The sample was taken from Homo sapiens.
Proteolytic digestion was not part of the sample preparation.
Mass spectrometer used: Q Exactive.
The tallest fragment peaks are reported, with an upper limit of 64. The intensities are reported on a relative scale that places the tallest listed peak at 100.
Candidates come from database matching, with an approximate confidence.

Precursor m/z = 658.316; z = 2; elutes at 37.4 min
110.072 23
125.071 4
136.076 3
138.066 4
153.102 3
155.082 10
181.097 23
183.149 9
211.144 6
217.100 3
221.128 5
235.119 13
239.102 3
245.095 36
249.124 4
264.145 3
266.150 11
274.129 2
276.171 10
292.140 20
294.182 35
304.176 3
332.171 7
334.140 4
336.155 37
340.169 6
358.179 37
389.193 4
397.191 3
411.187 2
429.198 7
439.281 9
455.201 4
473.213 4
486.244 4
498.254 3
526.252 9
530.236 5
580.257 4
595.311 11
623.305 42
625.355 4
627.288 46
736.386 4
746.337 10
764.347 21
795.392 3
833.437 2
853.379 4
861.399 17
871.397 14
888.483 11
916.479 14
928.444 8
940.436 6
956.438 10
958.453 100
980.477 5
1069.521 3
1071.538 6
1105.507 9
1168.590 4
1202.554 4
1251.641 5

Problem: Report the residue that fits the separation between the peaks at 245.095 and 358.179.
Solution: The gap equals 113.084 and corresponds to leucine or isoleucine (L/I), which has a residue mass of 113.084.

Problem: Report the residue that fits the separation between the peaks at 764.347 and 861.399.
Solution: The residue mass of proline (P) is 97.053, which matches the gap of 97.052.

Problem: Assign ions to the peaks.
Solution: {"y2 +GY": 239.102, "y3 +P": 336.155, "y4 +H": 473.213, "y5 +G": 530.236, "y6 +P": 627.288, "y7 +H": 764.347, "y8 +P": 861.399, "y9 +P": 958.453, "y10 +L": 1071.538, "y11 +P": 1168.590, "b2 +M[Oxidation]P": 245.095, "b3 +L": 358.179, "b9": 980.477, "y4-H2O": 455.201, "b2-CH4SO": 181.097, "b3-CH4SO": 294.182, "b3-H2O": 340.169, "b9-CH4SO": 916.479, "a2": 217.100, "int PG": 155.082, "int PL-CO": 183.149, "int PL": 211.144, "int PH": 235.119, "int HPG": 292.140, "int PPH": 332.171, "int PHPG": 389.193, "int HPGH": 429.198, "int PPHPG": 486.244, "int PHPGH": 526.252, "int PPHPGH": 623.305, "Imm-H": 110.072, "Imm-Y": 136.076}

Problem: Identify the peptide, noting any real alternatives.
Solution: M[Oxidation]PLPPHPGHPGY
Estimated confidence: 0.99

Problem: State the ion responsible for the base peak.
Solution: The signal at m/z 958.453 corresponds to y9, namely the last 9 residues (PPHPGHPGY), charge 1+.